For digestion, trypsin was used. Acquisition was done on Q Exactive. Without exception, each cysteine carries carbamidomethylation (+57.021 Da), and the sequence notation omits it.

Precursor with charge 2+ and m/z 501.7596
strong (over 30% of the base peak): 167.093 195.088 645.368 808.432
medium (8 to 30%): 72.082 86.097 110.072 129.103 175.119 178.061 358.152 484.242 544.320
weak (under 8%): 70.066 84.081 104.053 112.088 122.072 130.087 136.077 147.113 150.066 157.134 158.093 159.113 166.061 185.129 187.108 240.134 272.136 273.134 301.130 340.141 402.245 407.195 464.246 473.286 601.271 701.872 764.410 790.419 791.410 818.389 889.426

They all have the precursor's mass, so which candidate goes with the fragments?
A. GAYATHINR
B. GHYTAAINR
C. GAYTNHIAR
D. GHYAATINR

The answer is B, GHYTAAINR.

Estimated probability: 99%
Identified fragments: 86.097: L/I immonium | 110.072: H immonium | 112.088: R-NH3 immonium | 136.077: Y immonium | 157.134: int(AI-CO) | 158.093: y1-NH3 | 167.093: a2 | 175.119: y1 | 185.129: int(AI) | 195.088: b2 | 272.136: y2-NH3 | 273.134: int(HY-CO) | 301.130: int(HY) | 340.141: b3-H2O | 358.152: b3 | 402.245: y3 | 407.195: int(YTAA) | 464.246: y8-H2O++ | 473.286: y4 | 544.320: y5 | 601.271: b6 | 645.368: y6 | 790.419: y7-H2O | 791.410: y7-NH3 | 808.432: y7